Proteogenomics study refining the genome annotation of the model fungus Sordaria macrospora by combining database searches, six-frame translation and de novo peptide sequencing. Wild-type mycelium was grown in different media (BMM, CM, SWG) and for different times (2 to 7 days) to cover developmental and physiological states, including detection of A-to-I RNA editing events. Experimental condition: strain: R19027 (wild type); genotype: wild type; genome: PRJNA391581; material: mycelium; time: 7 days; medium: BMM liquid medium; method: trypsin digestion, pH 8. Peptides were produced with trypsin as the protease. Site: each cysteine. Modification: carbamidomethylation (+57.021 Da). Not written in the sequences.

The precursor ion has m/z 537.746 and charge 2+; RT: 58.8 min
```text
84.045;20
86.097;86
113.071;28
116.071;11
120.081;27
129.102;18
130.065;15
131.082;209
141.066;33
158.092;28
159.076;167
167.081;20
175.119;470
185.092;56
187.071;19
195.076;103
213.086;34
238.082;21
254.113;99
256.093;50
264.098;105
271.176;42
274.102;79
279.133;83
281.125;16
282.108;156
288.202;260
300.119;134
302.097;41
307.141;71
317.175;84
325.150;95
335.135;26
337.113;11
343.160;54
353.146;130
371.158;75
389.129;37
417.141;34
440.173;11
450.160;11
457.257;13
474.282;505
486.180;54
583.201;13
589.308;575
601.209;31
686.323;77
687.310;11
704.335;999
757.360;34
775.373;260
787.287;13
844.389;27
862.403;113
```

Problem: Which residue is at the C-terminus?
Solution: The residue is arginine (R).

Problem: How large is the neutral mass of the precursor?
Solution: 1073.477 Da = 2 × (m/z − 1.00728).

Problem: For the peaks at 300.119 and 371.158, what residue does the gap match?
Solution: A gap of 71.039 fits alanine (A), residue mass 71.037.

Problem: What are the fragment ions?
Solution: 175.12 -> y1, 288.20 -> y2, 474.28 -> y3, 589.31 -> y4, 704.34 -> y5, 775.37 -> y6, 862.40 -> y7, 213.09 -> b2, 300.12 -> b3, 371.16 -> b4, 486.18 -> b5, 601.21 -> b6, 787.29 -> b7, 158.09 -> y1-17, 271.18 -> y2-17, 457.26 -> y3-17, 686.32 -> y5-18, 687.31 -> y5-17, 757.36 -> y6-18, 844.39 -> y7-18, 195.08 -> b2-18, 282.11 -> b3-18, 353.15 -> b4-18, 583.20 -> b6-18, 84.05 -> a1, 185.09 -> a2, 343.16 -> a4, 131.08 -> internal SA-28, 141.07 -> internal SA-18, 159.08 -> internal SA, 187.07 -> internal AD, 256.09 -> internal SAD-18, 274.10 -> internal SAD, 302.10 -> internal ADD, 389.13 -> internal SADD, 417.14 -> internal DDW, 86.10 -> immonium L/I

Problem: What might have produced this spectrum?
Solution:
1) [Gln->pyro-Glu]-QTSADDWLR: high